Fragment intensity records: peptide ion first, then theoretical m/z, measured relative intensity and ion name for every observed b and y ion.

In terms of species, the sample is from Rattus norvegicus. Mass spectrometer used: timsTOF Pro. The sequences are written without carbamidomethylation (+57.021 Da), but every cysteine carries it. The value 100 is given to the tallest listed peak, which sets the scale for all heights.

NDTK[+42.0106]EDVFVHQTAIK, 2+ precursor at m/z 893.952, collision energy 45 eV
230.077 48 b2
331.125 38 b3
432.282 40 y4
501.230 38 b4
560.340 62 y5
630.273 23 b5
697.399 100 y6
745.300 38 b6
796.468 29 y7
844.368 47 b7
943.536 35 y8
991.437 18 b8
1042.604 21 y9
1090.505 19 b9
1157.631 22 y10
1227.564 25 b10
1286.674 10 y11
1456.779 17 y12
1527.707 16 b13

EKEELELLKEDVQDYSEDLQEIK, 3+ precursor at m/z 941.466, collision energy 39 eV
260.197 56 y2
387.187 43 b3
516.230 44 b4
629.314 32 b5
630.382 32 y5
684.320 49 y11²⁺
758.357 42 b6
874.452 78 y7
919.936 50 y15²⁺
931.457 40 b15²⁺
961.484 67 y8
976.478 58 y16²⁺
984.525 9 b8
1097.008 66 b18²⁺
1097.542 100 y18²⁺
1124.547 49 y9
1154.084 57 y19²⁺
1217.579 57 b20²⁺
1239.574 30 y10
1282.100 45 b21²⁺
1283.126 54 y21²⁺

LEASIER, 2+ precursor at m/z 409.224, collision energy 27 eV
243.134 5 b2
304.162 6 y2
401.203 4 b4
417.246 9 y3
504.278 28 y4
514.287 3 b5
575.315 100 y5
704.357 47 y6

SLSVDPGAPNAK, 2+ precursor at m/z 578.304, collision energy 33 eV
288.155 27 b3
332.193 31 y3
429.246 76 y4
500.283 41 y5
502.251 10 b5
557.304 29 y6
654.357 100 y7
727.362 10 b8
769.384 69 y8
868.452 45 y9
955.484 32 y10

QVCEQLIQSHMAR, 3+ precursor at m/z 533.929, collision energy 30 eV
365.177 30 y6²⁺
478.261 56 y8²⁺
514.255 45 y4
601.287 60 y5
645.266 62 b5
686.827 48 y11²⁺
713.334 30 b12²⁺
729.346 60 y6
758.350 58 b6
842.430 100 y7
955.514 37 y8

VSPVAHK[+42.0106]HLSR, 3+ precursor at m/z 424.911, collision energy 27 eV
375.235 69 y3
410.233 74 y6²⁺
495.286 80 y8²⁺
512.294 100 y4
543.812 100 y9²⁺
587.328 60 y10²⁺
682.399 45 y5
819.458 37 y6
890.495 71 y7
989.564 85 y8

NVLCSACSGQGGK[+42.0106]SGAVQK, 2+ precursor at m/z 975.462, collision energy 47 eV
214.119 62 b2
275.171 100 y2
327.203 50 b3
374.240 60 y3
445.277 77 y4
487.233 43 b4
502.298 55 y5
589.330 23 y6
645.302 45 b6
759.436 51 y7
805.333 33 b7
816.457 42 y8
873.479 99 y9
892.365 89 b8
1001.537 23 y10
1058.559 31 y11
1134.467 55 b11
1145.591 18 y12
1305.622 48 y13
1361.594 28 b13
1376.659 38 y14
1448.626 31 b14
1463.691 7 y15
1623.721 22 y16
1675.753 17 b17